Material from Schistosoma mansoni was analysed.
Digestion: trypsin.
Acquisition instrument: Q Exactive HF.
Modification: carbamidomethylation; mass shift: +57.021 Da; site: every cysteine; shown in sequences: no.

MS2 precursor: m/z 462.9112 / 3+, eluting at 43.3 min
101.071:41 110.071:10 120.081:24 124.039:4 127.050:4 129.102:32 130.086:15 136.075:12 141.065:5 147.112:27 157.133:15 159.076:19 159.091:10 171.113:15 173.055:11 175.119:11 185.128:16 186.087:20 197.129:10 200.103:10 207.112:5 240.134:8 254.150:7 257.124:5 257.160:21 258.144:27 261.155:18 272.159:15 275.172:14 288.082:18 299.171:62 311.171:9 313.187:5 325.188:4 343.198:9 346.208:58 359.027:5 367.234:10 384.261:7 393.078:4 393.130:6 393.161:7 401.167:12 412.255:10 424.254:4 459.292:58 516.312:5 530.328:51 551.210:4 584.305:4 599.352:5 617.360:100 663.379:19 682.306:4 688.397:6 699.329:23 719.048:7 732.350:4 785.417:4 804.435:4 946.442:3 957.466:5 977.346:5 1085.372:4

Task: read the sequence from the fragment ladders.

Precursor m/z = 462.9112, charge = 3+, neutral mass = 1385.712 Da.

Reading the y ions from the C-terminus, with water plus a proton (19.018) as the start:
y1 147.112: +128.094 = K
y2 275.172: +128.060 = Q
y3 346.208: +71.036 = A
y4 459.292: +113.084 = L/I
y5 530.328: +71.036 = A
y6 617.360: +87.032 = S
y7 688.397: +71.037 = A
How far from the last y ion to MH+? 698.32 = a stretch that the mass alone does not identify

b ions: N-terminus first, starting mass one proton (1.007):
b2 171.113: +170.106 = a mass that would fit A + V, or G + L/I
b3 299.171: +128.058 = Q
b4 412.255: +113.084 = L/I
b6 584.305: +172.050 = a mass that would fit D + G
b7 699.329: +115.024 = D

Reading, N- to C-terminus: (170.106 Da)QL(172.050 Da)DASALAQK (unresolved stretches are given as masses). Any L could be I.

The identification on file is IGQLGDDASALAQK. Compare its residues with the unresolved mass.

IG accounts for the 170.106 gap (calc. 170.106).
GD accounts for the 172.050 gap (calc. 172.048).
Peptide mass: 1385.715 Da (calculated).

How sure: 99%
Identified fragments: {"y1 +K": 147.112, "y2 +Q": 275.172, "y3 +A": 346.208, "y4 +L": 459.292, "y5 +A": 530.328, "y6 +S": 617.360, "y7 +A": 688.397, "b2 +IG": 171.113, "b3 +Q": 299.171, "b4 +L": 412.255, "b6 +GD": 584.305, "b7 +D": 699.329, "y1-H2O": 129.102, "y1-NH3": 130.086, "y2-H2O": 257.160, "y2-NH3": 258.144, "y6-H2O": 599.352, "y8-H2O": 785.417, "y10-H2O": 957.466, "b7-NH3": 682.306, "a4": 384.261, "AS-H2O internal": 141.065, "AL-CO internal": 157.133, "AS internal": 159.076, "GD internal": 173.055, "AL internal": 185.128, "GQ internal": 186.087, "AQ internal": 200.103, "SAL-H2O internal": 254.150, "SAL internal": 272.159, "GDD internal": 288.082, "LAQ internal": 313.187, "ASAL internal": 343.198, "LGDD internal": 401.167, "imm Q": 101.071}